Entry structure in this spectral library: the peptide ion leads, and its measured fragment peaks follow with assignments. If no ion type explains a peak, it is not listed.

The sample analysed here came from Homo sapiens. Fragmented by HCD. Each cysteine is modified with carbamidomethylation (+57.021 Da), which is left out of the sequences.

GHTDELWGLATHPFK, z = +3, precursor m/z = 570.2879
120.081|64 "imm(F)"
129.103|24 "y1-H2O"
130.087|10 "y1-NH3"
143.118|6 "internal GL-CO"
147.113|19 "y1"
159.092|100 "imm(W)"
167.093|8 "a2"
171.112|5 "internal GL"
195.088|33 "b2"
217.083|7 "internal TD"
235.120|5 "internal HP"
239.115|7 "internal HT"
245.128|9 "internal PF"
294.182|8 "y2"
346.124|6 "internal TDE"
391.234|51 "y3"
411.162|5 "b4"
435.746|6 "y8 2+"
459.211|6 "internal TDEL"
510.283|7 "y4-H2O"
522.194|15 "b5-H2O"
528.297|6 "y4"
540.206|30 "b5"
625.289|23 "a6"
629.337|18 "y5"
635.278|20 "b6-H2O"
653.285|61 "b6"
700.372|46 "y6"
813.466|7 "y7"
826.403|8 "y14 2+"
870.483|71 "y8"
896.392|37 "b8"
1056.557|8 "y9"
Match probability: 0.99

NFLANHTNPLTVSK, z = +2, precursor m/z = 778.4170
110.072|18 "imm(H)"
120.081|24 "imm(F)"
129.102|38 "y1-H2O"
130.086|16 "y1-NH3"
147.114|36 "y1"
216.135|17 "y2-H2O"
234.124|100 "a2"
234.146|71 "y2"
262.119|92 "b2"
333.213|38 "y3"
347.210|9 "a3"
357.192|11 "b3-H2O"
375.203|88 "b3"
434.262|40 "y4"
446.244|13 "b4"
591.319|23 "y11 2+"
603.310|17 "b11-H2O 2+"
644.400|57 "y6"
647.857|14 "y12 2+"
758.442|21 "y7"
769.407|14 "p-H2O 2+"
769.903|53 "p-NH3 2+"
798.384|13 "b7"
859.487|58 "y8"
912.422|71 "b8"
996.543|22 "y9"
1110.591|53 "y10"
1181.630|61 "y11"
1205.596|16 "b11-H2O"
1294.698|15 "y12"
Match probability: 0.99

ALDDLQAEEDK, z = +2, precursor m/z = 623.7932
129.102|16 "y1-H2O"
147.113|20 "y1"
157.133|100 "a2"
185.128|26 "b2"
201.087|6 "internal AE"
201.123|12 "internal LD-CO"
229.118|16 "internal LD"
242.149|17 "internal LQ"
262.139|22 "y2"
300.155|10 "b3"
344.145|28 "internal LDD"
373.172|10 "y3-H2O"
391.181|17 "y3"
415.183|10 "b4"
472.203|10 "internal DDLQ"
502.211|5 "y4-H2O"
520.225|11 "y4"
591.262|40 "y5"
701.310|11 "y6-H2O"
702.294|16 "y6-NH3"
719.320|12 "y6"
832.406|15 "y7"
947.431|20 "y8"
1062.458|32 "y9"
1175.550|8 "y10"
Match probability: 0.99

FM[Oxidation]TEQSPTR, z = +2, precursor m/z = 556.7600
120.082|31 "imm(F)"
175.119|6 "y1"
231.114|11 "b2-CH4SO"
295.112|16 "b2"
356.195|3 "y3-NH3"
373.220|14 "y3"
396.160|3 "b3"
443.228|3 "y4-NH3"
460.253|27 "y4"
474.219|3 "y8-H2O 2+"
571.286|4 "y5-NH3"
588.315|39 "y5"
699.346|4 "y6-H2O"
717.355|25 "y6"
800.390|9 "y7-H2O"
818.403|100 "y7"
901.441|3 "y8-CH4SO"
Match probability: 0.99